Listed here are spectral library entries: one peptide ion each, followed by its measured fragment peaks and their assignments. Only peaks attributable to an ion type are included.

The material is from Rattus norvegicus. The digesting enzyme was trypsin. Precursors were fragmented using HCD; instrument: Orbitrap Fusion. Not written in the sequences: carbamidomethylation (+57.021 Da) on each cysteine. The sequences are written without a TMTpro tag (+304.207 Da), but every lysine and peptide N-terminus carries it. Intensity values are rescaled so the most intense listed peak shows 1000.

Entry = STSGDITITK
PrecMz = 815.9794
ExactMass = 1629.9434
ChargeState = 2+
#mz,abundance,annotation
305.214,235,intact tag
364.251,65,a1
392.246,314,b1
451.320,467,y1
465.298,42,a2
475.283,51,b2-H2O
493.294,135,b2
534.356,30,y2-H2O
552.331,34,a3
552.367,546,y2
562.315,33,b3-H2O
580.326,97,b3
619.336,24,b4-H2O
637.348,99,b4
665.451,159,y3
734.362,37,b5-H2O
752.374,1000,b5
766.499,205,y4
837.459,24,a6
865.458,268,b6
879.583,124,y5
948.495,231,b7-H2O
966.506,288,b7
1061.577,89,b8-H2O
1079.587,105,b8
1138.658,40,y8
1162.628,40,b9-H2O
1180.632,26,b9
Confidence: 0.99